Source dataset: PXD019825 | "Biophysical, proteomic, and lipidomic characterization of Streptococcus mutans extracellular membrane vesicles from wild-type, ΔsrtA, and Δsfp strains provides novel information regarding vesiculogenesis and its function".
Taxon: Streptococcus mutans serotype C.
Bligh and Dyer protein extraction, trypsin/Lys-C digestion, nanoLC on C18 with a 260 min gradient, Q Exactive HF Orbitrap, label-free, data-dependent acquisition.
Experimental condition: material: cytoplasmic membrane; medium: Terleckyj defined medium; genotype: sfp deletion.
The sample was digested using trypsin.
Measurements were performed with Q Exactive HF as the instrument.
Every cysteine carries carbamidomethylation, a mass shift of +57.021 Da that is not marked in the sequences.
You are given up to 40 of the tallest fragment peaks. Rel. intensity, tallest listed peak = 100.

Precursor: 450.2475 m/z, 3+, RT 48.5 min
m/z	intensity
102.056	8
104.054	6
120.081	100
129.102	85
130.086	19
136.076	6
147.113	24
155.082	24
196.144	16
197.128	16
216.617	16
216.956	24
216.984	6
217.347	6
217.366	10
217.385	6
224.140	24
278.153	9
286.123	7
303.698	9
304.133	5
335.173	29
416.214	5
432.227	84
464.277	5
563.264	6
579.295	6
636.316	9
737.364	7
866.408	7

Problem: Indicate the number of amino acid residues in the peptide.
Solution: Length: 12 residues.

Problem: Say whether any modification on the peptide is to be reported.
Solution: No, none.

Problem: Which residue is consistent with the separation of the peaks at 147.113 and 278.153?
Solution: The gap amounts to 131.040; the matching residue is methionine (M) at residue mass 131.040.

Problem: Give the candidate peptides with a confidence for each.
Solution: QLLKETGFPGMK 99%

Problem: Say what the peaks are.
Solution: {"102.056": "imm E", "104.054": "imm M", "120.081": "imm F", "129.102": "y1-H2O", "130.086": "y1-NH3", "147.113": "y1", "155.082": "internal PG", "216.617": "y4²⁺", "224.140": "b2-H2O", "278.153": "y2", "286.123": "internal PGM", "335.173": "y3", "416.214": "internal KETG", "432.227": "y4", "579.295": "y5", "636.316": "y6", "737.364": "y7", "866.408": "y8"}

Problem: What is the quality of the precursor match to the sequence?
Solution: Calculation gives m/z 450.2480, hence an error of -1.0 ppm.

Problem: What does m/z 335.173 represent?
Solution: It is y3 at m/z 335.173: the last 3 residues (GMK), charge 1+.

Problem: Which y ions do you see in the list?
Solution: y1, y2, y3, y4, y5, y6, y7 and y8.

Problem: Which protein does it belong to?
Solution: 4-alpha-glucanotransferase (malQ, A0AAX1K2T7), residues 354 to 365.